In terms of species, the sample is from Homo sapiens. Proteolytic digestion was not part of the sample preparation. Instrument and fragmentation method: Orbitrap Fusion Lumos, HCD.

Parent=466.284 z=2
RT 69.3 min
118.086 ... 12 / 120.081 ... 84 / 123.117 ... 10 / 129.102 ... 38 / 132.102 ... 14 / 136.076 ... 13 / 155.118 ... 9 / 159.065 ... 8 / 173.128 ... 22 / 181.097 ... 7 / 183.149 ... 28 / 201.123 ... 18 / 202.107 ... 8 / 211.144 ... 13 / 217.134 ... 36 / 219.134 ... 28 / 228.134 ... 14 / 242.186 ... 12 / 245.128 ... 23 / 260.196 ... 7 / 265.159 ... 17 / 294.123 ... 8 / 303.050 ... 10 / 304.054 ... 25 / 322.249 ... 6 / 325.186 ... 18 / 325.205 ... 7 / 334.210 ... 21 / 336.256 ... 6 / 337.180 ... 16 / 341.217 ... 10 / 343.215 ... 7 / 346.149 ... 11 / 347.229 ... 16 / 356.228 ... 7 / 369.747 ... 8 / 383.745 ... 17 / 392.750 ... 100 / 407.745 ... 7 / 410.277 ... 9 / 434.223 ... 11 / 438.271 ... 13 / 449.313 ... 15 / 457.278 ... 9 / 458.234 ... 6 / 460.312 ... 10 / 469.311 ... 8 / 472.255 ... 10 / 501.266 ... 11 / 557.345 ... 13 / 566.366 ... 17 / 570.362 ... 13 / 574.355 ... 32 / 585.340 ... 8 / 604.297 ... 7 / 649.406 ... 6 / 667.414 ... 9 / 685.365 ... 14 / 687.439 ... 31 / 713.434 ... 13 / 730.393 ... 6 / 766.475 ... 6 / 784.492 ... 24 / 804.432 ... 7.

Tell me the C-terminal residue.
V = valine.

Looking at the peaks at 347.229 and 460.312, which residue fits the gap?
The residue matching the gap of 113.083 is leucine or isoleucine (L/I), residue mass 113.084.

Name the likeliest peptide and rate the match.
FPLNLKTV - 99%

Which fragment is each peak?
118.086 (y1), 120.081 (imm F), 183.149 (internal PL-CO), 201.123 (y2-H2O), 211.144 (internal PL), 217.134 (a2), 219.134 (y2), 228.134 (internal LN), 242.186 (internal LK), 245.128 (b2), 325.186 (internal PLN), 341.217 (internal LNL), 347.229 (y3), 356.228 (internal NLK), 383.745 (y7-H2O(2+)), 392.750 (y7(2+)), 407.745 (b7(2+)), 438.271 (internal PLNL), 457.278 (p-H2O(2+)), 460.312 (y4), 469.311 (internal LNLK), 472.255 (b4), 557.345 (a5), 566.366 (internal PLNLK), 574.355 (y5), 585.340 (b5), 667.414 (internal PLNLKT), 687.439 (y6), 713.434 (b6), 766.475 (y7-H2O), 784.492 (y7)

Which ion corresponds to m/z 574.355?
mz=574.355; ion=y5; description=the last 5 residues (NLKTV), charge 1+

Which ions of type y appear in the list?
y1, y2, y3, y4, y5, y6 and y7.